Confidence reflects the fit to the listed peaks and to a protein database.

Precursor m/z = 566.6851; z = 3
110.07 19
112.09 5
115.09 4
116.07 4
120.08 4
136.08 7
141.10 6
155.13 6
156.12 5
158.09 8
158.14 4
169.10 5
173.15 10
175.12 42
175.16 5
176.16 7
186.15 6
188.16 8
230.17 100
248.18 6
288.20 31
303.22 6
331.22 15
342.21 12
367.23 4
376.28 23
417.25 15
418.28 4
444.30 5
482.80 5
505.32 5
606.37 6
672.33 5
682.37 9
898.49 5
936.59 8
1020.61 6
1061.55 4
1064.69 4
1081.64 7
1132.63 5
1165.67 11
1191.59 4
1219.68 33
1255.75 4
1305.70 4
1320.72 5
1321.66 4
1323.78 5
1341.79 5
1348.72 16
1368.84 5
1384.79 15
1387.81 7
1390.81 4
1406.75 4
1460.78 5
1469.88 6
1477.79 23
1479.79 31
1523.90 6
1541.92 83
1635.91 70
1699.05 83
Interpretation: (tmt)-TLK(tmt)AGYTEK(tmt)
Confidence: fairly confident, 90%
Formula: C69[13C]12H135N14[15N]3O21
Calculated mass: 1697.0332 Da
Bond coverage: 5 of 8
Species: Homo sapiens
Fragment matches:
Imm-Y 136.08
intact tag 230.17
a1 303.22
b1 331.22
y1 376.28
b2 444.30
y2 505.32
y3 606.37

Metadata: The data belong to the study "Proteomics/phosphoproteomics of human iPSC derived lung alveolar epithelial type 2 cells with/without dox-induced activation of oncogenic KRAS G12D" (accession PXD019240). Species of origin: Homo sapiens. Recorded for this sample: strain: iPSC line with NKX2-1 GFP and SFTPC tdTomato reporters; material: iPSC-derived alveolar epithelial type 2 cells; genotype: doxycycline-inducible KRAS G12D in AAVS1; extract: whole proteome; tmt mix: doxycycline vs vehicle. The peptides result from digestion with trypsin. The instrument in this experiment was Q Exactive HF-X. Note that fragments of known charge are reported as if singly charged.